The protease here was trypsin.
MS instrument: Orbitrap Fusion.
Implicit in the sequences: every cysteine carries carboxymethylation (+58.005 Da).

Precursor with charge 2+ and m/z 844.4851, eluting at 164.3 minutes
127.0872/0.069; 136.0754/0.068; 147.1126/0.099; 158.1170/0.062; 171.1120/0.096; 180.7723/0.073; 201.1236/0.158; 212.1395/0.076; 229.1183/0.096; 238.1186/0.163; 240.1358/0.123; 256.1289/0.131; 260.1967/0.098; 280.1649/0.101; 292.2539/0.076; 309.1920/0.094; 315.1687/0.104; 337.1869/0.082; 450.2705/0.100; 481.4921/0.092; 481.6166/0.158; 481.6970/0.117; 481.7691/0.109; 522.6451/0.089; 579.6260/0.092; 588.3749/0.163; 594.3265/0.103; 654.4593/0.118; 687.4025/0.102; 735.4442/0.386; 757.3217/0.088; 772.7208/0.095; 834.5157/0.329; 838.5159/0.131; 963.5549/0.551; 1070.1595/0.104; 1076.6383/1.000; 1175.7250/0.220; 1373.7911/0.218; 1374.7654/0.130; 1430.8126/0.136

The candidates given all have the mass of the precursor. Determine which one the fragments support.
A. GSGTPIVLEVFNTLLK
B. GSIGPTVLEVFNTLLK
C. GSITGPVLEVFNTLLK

Choice B (GSIGPTVLEVFNTLLK). Matches (b and y ions) = 8 for A, 12 for B and 9 for C.

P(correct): 0.99
Fragment matches: y1 at 147.1126; internal IG at 171.1120; internal SI at 201.1236; internal EV at 229.1183; internal GPT-H2O at 238.1186; b3-H2O at 240.1358; internal GPT at 256.1289; y2 at 260.1967; b4 at 315.1687; y5 at 588.3749; b7-H2O at 594.3265; y12^2 at 687.4025; y6 at 735.4442; y7 at 834.5157; y8 at 963.5549; y9 at 1076.6383; y10 at 1175.7250; y12 at 1373.7911; y13 at 1430.8126